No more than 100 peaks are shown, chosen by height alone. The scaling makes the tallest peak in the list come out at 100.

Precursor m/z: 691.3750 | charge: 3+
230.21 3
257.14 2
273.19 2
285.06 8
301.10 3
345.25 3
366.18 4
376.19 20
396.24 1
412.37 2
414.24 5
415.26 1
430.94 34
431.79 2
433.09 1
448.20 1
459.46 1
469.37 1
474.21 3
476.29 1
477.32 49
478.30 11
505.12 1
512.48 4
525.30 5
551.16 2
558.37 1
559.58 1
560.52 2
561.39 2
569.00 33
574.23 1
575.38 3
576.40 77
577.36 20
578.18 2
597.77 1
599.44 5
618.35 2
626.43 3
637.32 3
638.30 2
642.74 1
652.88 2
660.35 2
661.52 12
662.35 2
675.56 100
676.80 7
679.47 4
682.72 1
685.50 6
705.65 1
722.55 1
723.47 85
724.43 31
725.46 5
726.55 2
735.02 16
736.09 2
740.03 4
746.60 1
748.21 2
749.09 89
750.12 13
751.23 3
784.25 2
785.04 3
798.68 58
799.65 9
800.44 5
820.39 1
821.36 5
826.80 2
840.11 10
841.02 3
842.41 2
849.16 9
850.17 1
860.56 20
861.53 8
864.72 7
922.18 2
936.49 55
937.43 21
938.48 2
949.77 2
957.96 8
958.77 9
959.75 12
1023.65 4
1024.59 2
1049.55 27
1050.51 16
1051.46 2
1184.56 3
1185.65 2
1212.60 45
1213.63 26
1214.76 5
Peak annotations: b1 at 345.25, y1 at 376.19, y5^2+ at 430.94, b2 at 474.21, y2 at 477.32, y2 isotope at 478.30, y6^2+ at 512.48, b7^2+ at 525.30, y7^2+ at 569.00, y3 at 576.40, y3 isotope at 577.36, y8^2+ at 626.43, b3 at 637.32, b3 isotope at 638.30, y9-18^2+ at 652.88, b9^2+ at 675.56, y4 at 723.47, y4 isotope at 724.43, b10^2+ at 749.09, b11^2+ at 798.68, b5 at 821.36, b12-18^2+ at 840.11, b12^2+ at 849.16, y5 at 860.56, y5 isotope at 861.53, y12^2+ at 864.72, b6 at 936.49, b6 isotope at 937.43, y6 at 1023.65, y6 isotope at 1024.59, b7 at 1049.55, b7 isotope at 1050.51, b8 at 1212.60, b8 isotope at 1213.63
Potential peptides:
1. (+229.16)-DEYLADLYHFVTK(+229.16)	0.99
Modifications: a TMT 6/10/11-plex tag on the N-terminus and a TMT 6/10/11-plex tag on K13
Chemical formula: C92[13C]8H148N18[15N]2O27
Calculated monoisotopic mass: 2071.1032 Da
Precursor error: -0.0 ppm
Share of listed intensity explained: 80%
Bond coverage: 11 of 12

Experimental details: The sample was sourced from Homo sapiens. Sample details: fraction: 17. The enzyme used for digestion was trypsin. Spectra were acquired by CID fragmentation; the instrument was Orbitrap Fusion Lumos. Fragment masses are of low resolution, good to about 0.5 m/z.